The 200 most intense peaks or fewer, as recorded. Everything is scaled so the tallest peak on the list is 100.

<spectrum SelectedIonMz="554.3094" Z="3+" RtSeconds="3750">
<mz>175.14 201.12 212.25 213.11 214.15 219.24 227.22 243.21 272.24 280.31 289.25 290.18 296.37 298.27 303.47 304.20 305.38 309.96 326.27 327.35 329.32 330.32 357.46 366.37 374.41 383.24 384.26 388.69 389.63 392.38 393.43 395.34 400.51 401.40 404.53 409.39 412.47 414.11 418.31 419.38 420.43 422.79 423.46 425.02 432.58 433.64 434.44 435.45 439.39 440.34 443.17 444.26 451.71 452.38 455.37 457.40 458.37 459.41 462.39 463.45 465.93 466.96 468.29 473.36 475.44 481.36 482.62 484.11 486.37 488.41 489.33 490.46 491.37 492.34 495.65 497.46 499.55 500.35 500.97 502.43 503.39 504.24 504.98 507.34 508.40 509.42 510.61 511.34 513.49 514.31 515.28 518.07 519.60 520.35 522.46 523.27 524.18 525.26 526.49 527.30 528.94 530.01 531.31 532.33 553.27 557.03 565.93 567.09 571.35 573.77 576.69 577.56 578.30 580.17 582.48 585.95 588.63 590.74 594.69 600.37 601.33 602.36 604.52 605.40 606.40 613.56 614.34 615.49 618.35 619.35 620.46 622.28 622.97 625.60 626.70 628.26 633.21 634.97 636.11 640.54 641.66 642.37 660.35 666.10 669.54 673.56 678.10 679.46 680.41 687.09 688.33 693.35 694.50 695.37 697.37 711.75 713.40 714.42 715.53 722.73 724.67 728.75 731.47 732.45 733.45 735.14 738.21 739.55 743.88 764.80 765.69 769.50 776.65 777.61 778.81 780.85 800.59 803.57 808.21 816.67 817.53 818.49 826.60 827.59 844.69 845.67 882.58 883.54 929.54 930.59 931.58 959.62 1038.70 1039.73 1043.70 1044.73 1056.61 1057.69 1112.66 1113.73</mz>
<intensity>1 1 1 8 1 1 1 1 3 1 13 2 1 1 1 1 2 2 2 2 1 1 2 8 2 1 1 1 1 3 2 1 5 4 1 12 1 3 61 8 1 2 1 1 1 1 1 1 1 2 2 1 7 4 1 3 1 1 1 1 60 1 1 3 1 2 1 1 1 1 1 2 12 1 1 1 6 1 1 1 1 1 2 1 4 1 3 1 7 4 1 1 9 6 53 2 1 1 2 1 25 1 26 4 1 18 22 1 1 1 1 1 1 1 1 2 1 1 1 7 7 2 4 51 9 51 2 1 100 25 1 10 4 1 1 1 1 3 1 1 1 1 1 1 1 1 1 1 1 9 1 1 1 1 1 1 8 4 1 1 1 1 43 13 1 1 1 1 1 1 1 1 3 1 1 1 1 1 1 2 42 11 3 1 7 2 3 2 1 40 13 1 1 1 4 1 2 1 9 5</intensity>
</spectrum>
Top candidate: [iTRAQ8plex]-SVNPDILSLENR
Certainty: secure, 99%
Also possible: -
Elemental formula: C64[13C]7H121N20[15N]O24
Calculated mass: 1659.9099 Da
Precursor mass error: -2.1 ppm
Cleavages seen: 9 of 11
Protein match: Telomerase protein component 1 (Tep1, O08653)
Protein positions: 39-50
Order taken from the database: P4-D5, N11-R12
Peak annotations:
289.25: y2
418.31: y3
531.31: y4
618.35: y5
731.47: y6
366.37: y6++
844.69: y7
528.94: y9++
585.95: y10++
392.38: b1
491.37: b2
605.40: b3
817.53: b5
409.39: b5++
930.59: b6
465.93: b6++
1043.70: b7
522.46: b7++
565.93: b8++
622.28: b9++
687.09: b10++
272.24: y2-NH3
600.37: y5-H2O
713.40: y6-H2O
473.36: b2-H2O
1112.66: b8-H2O
557.03: b8-H2O++
613.56: b9-H2O++
419.38: y3 isotope
492.34: b2 isotope
532.33: y4 isotope
606.40: b3 isotope
619.35: y5 isotope
732.45: y6 isotope
818.49: b5 isotope
845.67: y7 isotope
931.58: b6 isotope
1044.73: b7 isotope
1113.73: b8-H2O isotope

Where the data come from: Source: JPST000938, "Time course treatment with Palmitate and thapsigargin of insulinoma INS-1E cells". The origin of the sample is Rattus rattus. Sample details: material: INS-1E insulinoma cells; strain: INS-1E. Digested with trypsin. Instrument and fragmentation method: LTQ Orbitrap Velos, CID. MS2 resolution: low (0.5 m/z tolerance).